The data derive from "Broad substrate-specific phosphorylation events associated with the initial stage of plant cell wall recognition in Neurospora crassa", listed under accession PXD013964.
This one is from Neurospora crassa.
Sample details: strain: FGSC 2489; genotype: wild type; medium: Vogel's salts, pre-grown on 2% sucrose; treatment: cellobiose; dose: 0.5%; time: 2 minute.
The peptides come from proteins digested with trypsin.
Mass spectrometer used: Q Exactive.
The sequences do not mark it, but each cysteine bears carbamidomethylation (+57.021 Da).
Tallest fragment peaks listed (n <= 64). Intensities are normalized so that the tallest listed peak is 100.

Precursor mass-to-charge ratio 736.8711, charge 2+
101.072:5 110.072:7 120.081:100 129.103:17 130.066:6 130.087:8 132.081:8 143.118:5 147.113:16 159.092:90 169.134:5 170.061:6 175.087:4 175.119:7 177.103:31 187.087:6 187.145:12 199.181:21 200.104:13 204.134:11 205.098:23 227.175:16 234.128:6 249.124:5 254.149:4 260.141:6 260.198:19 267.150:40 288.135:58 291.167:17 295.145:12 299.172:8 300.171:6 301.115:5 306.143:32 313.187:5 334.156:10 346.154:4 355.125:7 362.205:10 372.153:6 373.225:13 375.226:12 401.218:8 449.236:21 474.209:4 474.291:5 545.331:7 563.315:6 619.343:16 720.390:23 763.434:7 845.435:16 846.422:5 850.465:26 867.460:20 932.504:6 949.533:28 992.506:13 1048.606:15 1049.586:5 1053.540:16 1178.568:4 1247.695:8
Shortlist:
1. FFWFGNEAVDLK 90%
Mods: none | Calculated monoisotopic mass: 1471.7136 Da | Precursor error: +9.5 ppm | Explained intensity: 38% | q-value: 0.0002 | Protein match: PH domain-containing protein (NCU00935, Q7SFB2)
Assigned peaks: imm F at 120.081, y1-H2O at 129.103, y1-NH3 at 130.087, y1 at 147.113, imm W at 159.092, y2 at 260.198, a2 at 267.150, b2 at 295.145, int(GNE) at 301.115, int(GNEA) at 372.153, y3 at 375.226, y4 at 474.291, y5 at 545.331, y8 at 845.435, y9 at 992.506, y10 at 1178.568